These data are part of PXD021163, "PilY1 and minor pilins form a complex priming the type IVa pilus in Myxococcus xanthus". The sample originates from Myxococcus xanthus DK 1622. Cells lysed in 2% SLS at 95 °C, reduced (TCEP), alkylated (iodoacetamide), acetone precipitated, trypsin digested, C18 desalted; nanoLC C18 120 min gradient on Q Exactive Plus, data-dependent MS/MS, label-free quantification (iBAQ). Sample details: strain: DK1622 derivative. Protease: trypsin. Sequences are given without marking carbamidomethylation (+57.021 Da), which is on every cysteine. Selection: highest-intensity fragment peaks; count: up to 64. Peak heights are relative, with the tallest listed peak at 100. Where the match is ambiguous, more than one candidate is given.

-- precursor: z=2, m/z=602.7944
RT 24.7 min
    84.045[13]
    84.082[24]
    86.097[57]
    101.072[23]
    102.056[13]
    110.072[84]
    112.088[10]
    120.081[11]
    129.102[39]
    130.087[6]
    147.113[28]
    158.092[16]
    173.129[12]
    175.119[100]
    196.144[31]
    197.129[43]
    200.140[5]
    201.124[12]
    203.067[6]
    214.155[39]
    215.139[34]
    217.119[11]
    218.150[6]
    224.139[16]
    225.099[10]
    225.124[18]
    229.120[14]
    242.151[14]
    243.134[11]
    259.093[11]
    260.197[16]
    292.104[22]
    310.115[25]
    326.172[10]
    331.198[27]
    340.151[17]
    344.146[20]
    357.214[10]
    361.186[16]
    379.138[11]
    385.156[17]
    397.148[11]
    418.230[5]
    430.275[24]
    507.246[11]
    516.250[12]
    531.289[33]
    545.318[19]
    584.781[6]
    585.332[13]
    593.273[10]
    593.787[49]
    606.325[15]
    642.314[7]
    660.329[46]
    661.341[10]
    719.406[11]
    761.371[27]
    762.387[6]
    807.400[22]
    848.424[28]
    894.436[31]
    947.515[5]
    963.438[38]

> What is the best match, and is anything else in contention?
QLDSTEGLADR - 99%

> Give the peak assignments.
175.119 (y1) | 361.186 (y3) | 531.289 (y5) | 660.329 (y6) | 761.371 (y7) | 848.424 (y8) | 963.438 (y9) | 242.151 (b2) | 158.092 (y1-NH3) | 642.314 (y6-H2O) | 224.139 (b2-H2O) | 225.124 (b2-NH3) | 340.151 (b3-NH3) | 101.072 (a1) | 214.155 (a2) | 593.787 (precursor-H2O++) | 201.124 (internal LD-CO) | 203.067 (internal DS) | 229.120 (internal LD) | 84.045 (Imm-E-H2O) | 86.097 (Imm-L/I) | 102.056 (Imm-E) | 112.088 (Imm-R-NH3)

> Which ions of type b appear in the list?
b2.

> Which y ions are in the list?
y1, y3, y5, y6, y7, y8 and y9.

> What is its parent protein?
TPR domain protein (MXAN_5924, Q1CZW2), residues 82 to 92.

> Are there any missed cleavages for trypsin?
There are none.